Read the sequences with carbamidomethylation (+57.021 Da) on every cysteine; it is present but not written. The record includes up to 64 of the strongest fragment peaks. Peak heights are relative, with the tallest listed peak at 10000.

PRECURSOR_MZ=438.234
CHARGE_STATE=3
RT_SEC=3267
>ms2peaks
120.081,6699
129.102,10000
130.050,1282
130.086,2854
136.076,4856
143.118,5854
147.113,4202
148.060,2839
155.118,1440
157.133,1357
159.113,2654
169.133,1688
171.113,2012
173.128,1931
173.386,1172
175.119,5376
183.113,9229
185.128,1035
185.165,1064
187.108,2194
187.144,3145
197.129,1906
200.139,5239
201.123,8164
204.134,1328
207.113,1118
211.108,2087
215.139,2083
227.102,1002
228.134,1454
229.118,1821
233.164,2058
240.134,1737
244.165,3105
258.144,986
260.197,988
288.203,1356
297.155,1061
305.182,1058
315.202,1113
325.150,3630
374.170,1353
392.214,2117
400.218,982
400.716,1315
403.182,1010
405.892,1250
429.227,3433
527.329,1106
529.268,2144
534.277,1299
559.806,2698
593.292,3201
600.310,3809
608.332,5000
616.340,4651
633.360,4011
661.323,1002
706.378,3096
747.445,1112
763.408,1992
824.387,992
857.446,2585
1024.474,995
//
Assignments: 129.102 [y1-H2O]; 201.123 [a2]; 147.113 [y1]; 325.150 [b3-H2O]; 429.227 [y9^2]; 130.086 [y1-NH3]; 857.446 [y9]; 187.108 [y2-NH3]; 529.268 [y5]; 392.214 [y4]; 211.108 [b2-H2O]; 229.118 [b2]; 240.134 [int LGS-H2O]; 204.134 [y2]; 400.716 [y8^2]; 534.277 [y11-NH3^2]; 305.182 [y3]; 258.144 [int LGS]
Top candidate: EVNLGSLAHSTGK
ID confidence: confident, 99%
PTMs: none
Chemical formula: C55H93N17O20
Calculated mass: 1311.6783 Da
Share of listed intensity explained: 32%
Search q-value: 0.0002
Residues the ladder does not order: E1-V2, N3-L4, S6-A8

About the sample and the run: Label-free metaproteomics of stool microbes from healthy volunteers and ulcerative colitis patients, run in parallel with 16S rRNA sequencing, to find proteins differing between the groups. A subset of samples was also enriched with a biotinylated fluorophosphonate probe to profile active serine hydrolases. Experimental condition: organism: human gut microbiota; material: fecal microbes (stool). Proteolysis was carried out with trypsin. Mass spectrometer Orbitrap Fusion, fragmentation HCD.